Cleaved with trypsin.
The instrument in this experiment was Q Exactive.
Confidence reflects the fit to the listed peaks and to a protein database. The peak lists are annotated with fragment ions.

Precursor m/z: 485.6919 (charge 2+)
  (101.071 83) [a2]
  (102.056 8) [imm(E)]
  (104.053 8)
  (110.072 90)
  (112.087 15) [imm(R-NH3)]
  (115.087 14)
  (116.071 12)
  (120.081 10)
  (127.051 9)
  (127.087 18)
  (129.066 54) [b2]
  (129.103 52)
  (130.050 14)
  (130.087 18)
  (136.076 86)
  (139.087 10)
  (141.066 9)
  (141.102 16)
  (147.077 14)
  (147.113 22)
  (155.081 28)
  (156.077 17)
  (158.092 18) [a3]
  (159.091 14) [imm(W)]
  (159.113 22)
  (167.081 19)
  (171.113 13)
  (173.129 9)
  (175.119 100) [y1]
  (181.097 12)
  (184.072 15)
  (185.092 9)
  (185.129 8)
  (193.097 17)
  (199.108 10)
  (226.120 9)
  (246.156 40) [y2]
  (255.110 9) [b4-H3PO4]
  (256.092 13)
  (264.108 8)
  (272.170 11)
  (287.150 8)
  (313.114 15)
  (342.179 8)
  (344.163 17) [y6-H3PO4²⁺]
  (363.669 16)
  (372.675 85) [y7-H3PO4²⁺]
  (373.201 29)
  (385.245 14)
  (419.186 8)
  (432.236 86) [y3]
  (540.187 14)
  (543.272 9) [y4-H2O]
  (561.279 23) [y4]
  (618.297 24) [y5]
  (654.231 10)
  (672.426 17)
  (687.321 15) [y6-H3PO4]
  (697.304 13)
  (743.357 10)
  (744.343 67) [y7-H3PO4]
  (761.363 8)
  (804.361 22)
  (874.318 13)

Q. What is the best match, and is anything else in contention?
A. GAGS(ph)GEWAR (99%)

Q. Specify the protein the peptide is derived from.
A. GYF domain-containing protein (NCU09657, Q7S266), residues 33 to 41.